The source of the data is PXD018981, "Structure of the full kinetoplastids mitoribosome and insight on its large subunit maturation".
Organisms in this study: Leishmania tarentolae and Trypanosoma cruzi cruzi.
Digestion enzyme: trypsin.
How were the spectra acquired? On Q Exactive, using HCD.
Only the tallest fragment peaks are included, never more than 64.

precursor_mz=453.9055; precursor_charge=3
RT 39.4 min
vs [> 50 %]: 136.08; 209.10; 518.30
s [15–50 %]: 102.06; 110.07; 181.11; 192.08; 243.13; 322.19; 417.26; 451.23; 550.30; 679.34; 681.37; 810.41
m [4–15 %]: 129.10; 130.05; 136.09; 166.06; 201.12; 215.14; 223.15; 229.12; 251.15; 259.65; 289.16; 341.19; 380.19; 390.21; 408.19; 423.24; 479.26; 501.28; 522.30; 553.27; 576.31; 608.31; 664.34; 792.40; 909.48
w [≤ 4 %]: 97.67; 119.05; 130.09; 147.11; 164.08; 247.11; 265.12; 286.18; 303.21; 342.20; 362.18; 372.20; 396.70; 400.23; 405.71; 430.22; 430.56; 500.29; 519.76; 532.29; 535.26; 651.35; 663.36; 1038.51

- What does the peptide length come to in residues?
  11 residues long.

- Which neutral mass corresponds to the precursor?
  A neutral mass of 1358.695 Da follows from (m/z − 1.00728) × 3.

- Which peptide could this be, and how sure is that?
  AHLEVEYTNRK (99%)

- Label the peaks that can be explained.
  immonium Y = 136.08 | b2 = 209.10 | y4 = 518.30 | immonium E = 102.06 | y5 = 681.37 | b4 = 451.23 | immonium H = 110.07 | b5 = 550.30 | int(LE) = 243.13 | b3 = 322.19 | a2 = 181.11 | y3 = 417.26 | b6 = 679.34 | y6 = 810.41 | int(LE-CO) = 215.14 | y7 = 909.48 | int(HL) = 251.15 | int(EV-CO) = 201.12 | y5²⁺ = 341.19 | int(HLEV) = 479.26 | y4-NH3 = 501.28 | int(EV) = 229.12 | y6-H2O = 792.40 | a5 = 522.30 | y5-NH3 = 664.34 | int(HLE) = 380.19 | int(HL-CO) = 223.15 | y4²⁺ = 259.65 | y9²⁺ = 576.31 | a4 = 423.24 | y1-H2O = 129.10 | int(YT-H2O) = 247.11 | y4-H2O = 500.29 | int(LEV) = 342.20 | int(HLE-H2O) = 362.18 | y5-H2O = 663.36 | y3-NH3 = 400.23 | int(YTNR) = 535.26 | a6 = 651.35 | y8 = 1038.51 | int(YT) = 265.12 | y2 = 303.21 | y1 = 147.11 | int(TNR) = 372.20 | y6-H2O²⁺ = 396.70 | y8²⁺ = 519.76 | b5-H2O = 532.29 | y1-NH3 = 130.09 | y6²⁺ = 405.71 | y2-NH3 = 286.18

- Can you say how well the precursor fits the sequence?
  Theoretical m/z = 453.9054, thus error = +0.3 ppm.

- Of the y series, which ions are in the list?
  y1, y2, y3, y4, y5, y6, y7, y8 and y9.

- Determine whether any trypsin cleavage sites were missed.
  Yes, 1: after R10.